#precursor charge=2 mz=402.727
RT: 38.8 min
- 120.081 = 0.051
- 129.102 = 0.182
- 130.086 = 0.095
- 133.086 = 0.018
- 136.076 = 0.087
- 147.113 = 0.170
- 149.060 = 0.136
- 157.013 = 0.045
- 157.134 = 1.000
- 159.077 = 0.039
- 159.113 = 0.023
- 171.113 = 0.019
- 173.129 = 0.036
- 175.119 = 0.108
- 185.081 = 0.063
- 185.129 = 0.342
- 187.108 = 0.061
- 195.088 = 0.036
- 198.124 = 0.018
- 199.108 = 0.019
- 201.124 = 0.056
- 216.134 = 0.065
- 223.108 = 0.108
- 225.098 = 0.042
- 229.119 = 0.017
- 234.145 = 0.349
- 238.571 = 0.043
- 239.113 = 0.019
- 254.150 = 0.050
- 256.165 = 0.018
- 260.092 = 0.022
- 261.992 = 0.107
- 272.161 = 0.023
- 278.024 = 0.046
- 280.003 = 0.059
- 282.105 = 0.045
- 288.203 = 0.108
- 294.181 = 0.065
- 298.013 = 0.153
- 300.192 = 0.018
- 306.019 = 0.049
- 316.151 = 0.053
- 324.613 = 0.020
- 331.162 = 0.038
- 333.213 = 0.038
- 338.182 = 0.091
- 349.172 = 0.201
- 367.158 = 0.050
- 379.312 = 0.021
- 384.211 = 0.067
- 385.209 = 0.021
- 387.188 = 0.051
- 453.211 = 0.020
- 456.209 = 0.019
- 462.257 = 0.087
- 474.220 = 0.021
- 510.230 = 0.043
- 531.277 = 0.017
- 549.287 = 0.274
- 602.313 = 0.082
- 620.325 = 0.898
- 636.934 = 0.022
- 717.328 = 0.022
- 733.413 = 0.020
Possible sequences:
  ALASIDSK, probability 0.99
Modifications: none
Formula: C34H61N9O13
Calculated mass: 803.4389 Da
Matched intensity: 67%
Bond coverage: 7 of 7
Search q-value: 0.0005
From protein: Vinculin (VCL, P18206)
Ion assignments:
157.13 a2
620.33 y6
234.15 y2
185.13 b2
549.29 y5
349.17 y3
129.10 y1-H2O
147.11 y1
130.09 y1-NH3
462.26 y4
602.31 y6-H2O
216.13 y2-H2O
201.12 int. SI
316.15 int. SID
387.19 int. ASID
254.15 int. LAS-H2O
159.08 int. AS
331.16 y3-H2O
173.13 int. SI-CO
272.16 int. LAS
733.41 y7
256.17 b3
229.12 int. ID
531.28 y5-H2O

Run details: The biological material was derived from Homo sapiens. Experimental condition: strain: LX-2; material: hepatic stellate cell lysate (in vitro labeling); comparison: 20 µM DP-PT probe versus 20 µM DP-PT probe plus 100 µM DP. The peptides result from digestion with trypsin. The peptide ions were fragmented by HCD; the mass spectrometer was Q Exactive.